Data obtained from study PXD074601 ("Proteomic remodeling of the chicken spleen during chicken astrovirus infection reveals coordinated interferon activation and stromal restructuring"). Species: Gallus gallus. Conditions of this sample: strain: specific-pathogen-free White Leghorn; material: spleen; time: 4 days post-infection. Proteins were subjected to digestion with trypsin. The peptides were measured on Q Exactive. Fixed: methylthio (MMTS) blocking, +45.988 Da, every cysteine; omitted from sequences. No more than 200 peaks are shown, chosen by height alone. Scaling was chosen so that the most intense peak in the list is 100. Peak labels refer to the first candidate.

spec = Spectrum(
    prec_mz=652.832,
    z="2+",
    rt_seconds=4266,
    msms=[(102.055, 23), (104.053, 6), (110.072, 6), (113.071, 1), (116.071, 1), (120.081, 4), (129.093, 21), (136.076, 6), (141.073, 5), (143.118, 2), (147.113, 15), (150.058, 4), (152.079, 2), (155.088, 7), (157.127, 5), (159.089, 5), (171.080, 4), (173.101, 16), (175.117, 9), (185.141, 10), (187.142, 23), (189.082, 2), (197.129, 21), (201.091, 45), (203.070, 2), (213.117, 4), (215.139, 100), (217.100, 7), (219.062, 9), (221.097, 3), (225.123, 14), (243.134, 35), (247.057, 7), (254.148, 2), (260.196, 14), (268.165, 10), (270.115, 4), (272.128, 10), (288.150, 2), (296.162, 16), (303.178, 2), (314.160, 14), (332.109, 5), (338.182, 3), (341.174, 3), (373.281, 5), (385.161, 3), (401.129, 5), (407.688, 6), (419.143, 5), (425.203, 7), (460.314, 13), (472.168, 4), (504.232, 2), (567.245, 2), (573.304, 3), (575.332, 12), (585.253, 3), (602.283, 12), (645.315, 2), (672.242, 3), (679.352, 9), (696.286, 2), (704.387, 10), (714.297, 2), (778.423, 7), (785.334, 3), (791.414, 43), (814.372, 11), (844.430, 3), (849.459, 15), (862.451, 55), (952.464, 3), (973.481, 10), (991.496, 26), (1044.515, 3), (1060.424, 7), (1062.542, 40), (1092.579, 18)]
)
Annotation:
mz,ion
147.113,y1 +K
260.196,y2 +L
373.281,y3 +I
460.314,y4 +S
704.387,y6 +ED
791.414,y7 +S
862.451,y8 +A
991.496,y9 +E
243.134,b2 +EL
973.481,y9-H2O
1044.515,y10-H2O
225.123,b2-H2O
296.162,b3-H2O
425.203,b4-H2O
102.055,a1
215.139,a2
332.109,int SED
419.143,int SEDS
Best match: ELAEASEDSILK
Confidence in the match: secure
Elemental formula: C55H93N13O23; Explained intensity: 46%; Bonds covered: 9 of 11; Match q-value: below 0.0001; Measured neutral mass: 1303.649 Da